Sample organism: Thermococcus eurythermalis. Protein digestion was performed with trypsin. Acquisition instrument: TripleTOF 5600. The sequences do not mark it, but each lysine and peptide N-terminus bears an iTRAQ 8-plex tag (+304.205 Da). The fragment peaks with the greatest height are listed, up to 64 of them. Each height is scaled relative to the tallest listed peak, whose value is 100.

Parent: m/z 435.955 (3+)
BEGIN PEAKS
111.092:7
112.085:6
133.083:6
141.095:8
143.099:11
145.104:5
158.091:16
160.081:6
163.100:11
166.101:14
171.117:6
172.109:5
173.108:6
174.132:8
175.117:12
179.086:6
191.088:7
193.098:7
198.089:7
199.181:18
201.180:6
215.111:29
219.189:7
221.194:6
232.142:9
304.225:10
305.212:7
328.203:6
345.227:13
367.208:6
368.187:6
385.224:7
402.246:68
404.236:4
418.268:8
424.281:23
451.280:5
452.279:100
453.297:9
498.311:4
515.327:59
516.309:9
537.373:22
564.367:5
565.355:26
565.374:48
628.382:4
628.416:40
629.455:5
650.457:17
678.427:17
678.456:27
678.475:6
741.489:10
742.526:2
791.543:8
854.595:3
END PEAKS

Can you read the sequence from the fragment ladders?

The precursor ion at m/z 435.955 carries charge 3+, so its neutral mass is 1304.843 Da.

Starting from water plus a proton (19.018), the y series reads from the C-terminus:
y1 175.117: +156.099 = R
y2 232.142: +57.025 = G
y3 345.227: +113.085 = L/I
y4 402.246: +57.019 = G
y5 515.327: +113.081 = L/I
y6 628.416: +113.089 = L/I
y7 741.489: +113.073 = L/I
MH+ minus the last y ion: 564.36 = a gap that may be F + L/I, after taking off the terminal +304.21 (this step gives no order)

b-ion ladder, read starting at the N-terminus, from a single proton (1.007):
b1 452.279: +451.272 = F with the terminal +304.21
b2 565.374: +113.095 = L/I
b3 678.456: +113.082 = L/I
b4 791.543: +113.087 = L/I

matched_peptide = FLLLIGLGR; calculated_mass = 1304.849 Da. The mass differences alone cannot distinguish L from I.

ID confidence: very high
Labelled peaks:
y1-NH3	158.091
y1	175.117
y2-NH3	215.111
y2	232.142
cleaved tag	305.212
y3-NH3	328.203
y3	345.227
y4-NH3	385.224
y4	402.246
a1	424.281
b1	452.279
y5-NH3	498.311
y5	515.327
a2	537.373
b2	565.374
y6	628.416
a3	650.457
b3	678.456
y7	741.489
b4	791.543
y8	854.595